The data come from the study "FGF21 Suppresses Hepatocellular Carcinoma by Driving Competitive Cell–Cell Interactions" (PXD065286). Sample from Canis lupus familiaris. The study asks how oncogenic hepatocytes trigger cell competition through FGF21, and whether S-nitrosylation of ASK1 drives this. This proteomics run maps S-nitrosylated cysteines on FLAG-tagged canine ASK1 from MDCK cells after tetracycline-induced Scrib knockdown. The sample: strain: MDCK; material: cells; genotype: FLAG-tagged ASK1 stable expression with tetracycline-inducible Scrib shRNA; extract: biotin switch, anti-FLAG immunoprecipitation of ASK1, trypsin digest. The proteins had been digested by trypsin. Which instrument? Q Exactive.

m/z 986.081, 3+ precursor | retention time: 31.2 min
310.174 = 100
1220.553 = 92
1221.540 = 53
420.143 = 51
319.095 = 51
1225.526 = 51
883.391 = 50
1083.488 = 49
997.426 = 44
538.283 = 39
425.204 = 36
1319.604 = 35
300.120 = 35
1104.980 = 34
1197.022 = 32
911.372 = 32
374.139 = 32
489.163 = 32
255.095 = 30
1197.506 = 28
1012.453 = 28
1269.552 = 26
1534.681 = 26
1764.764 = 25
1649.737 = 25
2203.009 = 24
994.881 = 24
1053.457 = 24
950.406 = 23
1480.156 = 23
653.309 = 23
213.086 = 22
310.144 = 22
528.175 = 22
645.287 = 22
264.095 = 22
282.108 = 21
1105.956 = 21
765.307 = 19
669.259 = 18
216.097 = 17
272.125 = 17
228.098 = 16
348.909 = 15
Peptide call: (ac)-M(ox)ETSGPSSQTQDDSQVHAETEDLDYK
Conf.: 0.99
Backbone bonds with an ion: 18 of 25; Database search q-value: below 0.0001; Protein match: Transmembrane protein 40 (TMEM40, A0A8C0TGR4); Location: 1-26; Species: Canis lupus; Order not shown by the fragments: M1-E2, P6-S7, S8-Q9, T10-Q11, S14-Q15, T20-E21, Y25-K26
Explained peaks: 310.174: y2, 1220.553: y10, 420.143: b3, 319.095: b2, 1225.526: y22++, 883.391: y7, 1083.488: y9, 997.426: y17++, 538.283: y4, 425.204: y3, 1319.604: y11, 1104.980: y19++, 1197.022: y21++, 489.163: b4-H2O, 255.095: b2-CH4SO, 1012.453: y8, 1534.681: y13, 1764.764: y15, 1649.737: y14, 653.309: y5, 216.097: internal-SQ, 272.125: internal-PSS